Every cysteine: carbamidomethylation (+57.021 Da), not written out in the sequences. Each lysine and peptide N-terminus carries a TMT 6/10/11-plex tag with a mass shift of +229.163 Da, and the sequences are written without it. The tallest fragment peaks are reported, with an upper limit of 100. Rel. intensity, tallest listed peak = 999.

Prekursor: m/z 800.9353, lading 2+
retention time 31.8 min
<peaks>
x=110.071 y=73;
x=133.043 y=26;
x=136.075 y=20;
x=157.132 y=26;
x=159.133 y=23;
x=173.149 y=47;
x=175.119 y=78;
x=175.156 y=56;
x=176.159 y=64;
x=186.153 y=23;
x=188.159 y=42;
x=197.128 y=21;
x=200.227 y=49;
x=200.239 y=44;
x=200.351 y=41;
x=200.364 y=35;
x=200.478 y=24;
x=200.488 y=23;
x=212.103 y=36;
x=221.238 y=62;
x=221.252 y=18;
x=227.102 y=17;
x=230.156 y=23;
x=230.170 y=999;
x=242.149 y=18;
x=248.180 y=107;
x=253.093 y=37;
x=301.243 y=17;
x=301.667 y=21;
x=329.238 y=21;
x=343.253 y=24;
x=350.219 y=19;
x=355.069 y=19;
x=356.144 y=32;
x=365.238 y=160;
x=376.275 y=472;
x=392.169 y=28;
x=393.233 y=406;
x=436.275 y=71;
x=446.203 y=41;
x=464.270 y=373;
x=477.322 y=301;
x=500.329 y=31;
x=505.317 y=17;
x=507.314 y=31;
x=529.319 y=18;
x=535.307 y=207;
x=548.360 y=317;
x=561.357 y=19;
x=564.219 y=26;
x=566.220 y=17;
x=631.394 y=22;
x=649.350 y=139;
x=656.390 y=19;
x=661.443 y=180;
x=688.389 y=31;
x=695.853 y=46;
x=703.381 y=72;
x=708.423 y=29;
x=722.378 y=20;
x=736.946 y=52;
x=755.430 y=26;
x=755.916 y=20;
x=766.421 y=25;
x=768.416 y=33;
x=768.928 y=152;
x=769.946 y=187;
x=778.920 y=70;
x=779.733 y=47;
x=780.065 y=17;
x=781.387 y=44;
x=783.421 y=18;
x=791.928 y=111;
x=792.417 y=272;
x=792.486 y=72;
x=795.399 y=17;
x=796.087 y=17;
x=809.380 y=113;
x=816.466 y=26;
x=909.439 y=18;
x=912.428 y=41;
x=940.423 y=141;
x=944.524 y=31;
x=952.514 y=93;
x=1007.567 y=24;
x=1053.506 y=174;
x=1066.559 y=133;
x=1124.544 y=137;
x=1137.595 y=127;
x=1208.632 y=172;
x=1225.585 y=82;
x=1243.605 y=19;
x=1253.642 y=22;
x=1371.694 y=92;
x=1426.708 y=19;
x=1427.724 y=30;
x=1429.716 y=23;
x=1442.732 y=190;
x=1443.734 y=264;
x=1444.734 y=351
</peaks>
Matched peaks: 376.275 [y1] | 477.322 [y2] | 548.360 [y3] | 661.443 [y4] | 792.486 [y5] | 952.514 [y6] | 1066.559 [y7] | 1137.595 [y8] | 1208.632 [y9] | 393.233 [b1] | 464.270 [b2] | 535.307 [b3] | 649.350 [b4] | 809.380 [b5] | 940.423 [b6] | 1053.506 [b7] | 1124.544 [b8] | 1225.585 [b9] | 365.238 [a1] | 436.275 [a2] | 507.314 [a3] | 781.387 [a5] | 912.428 [a6] | 791.928 [precursor-H2O++] | 792.417 [precursor-NH3++] | 133.043 [immonium C(cam)] | 136.075 [immonium Y] | 230.170 [tag ion]
Candidates:
- YAANCMLATK, probability 99%
PTMs: only the fixed ones
Formula: C64[13C]8H119N15[15N]2O19S2
Calculated mass: 1599.8519 Da
Bond coverage: 9 of 9
Protein match: UDP-glucose 6-dehydrogenase (DQK91_06730, A0A6P1ZMD2)
Position in protein: 211-220
Precursor neutral mass: 1599.856 Da
Order not shown by the fragments: none

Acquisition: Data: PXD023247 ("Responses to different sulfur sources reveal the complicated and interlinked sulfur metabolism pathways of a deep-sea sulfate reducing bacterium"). Species sampled: Oceanidesulfovibrio marinus. Experimental condition: run type: fraction series; strain: CS1; material: cells. Enzyme: trypsin. The fragmentation method was HCD, and the measurements were made on Q Exactive Plus.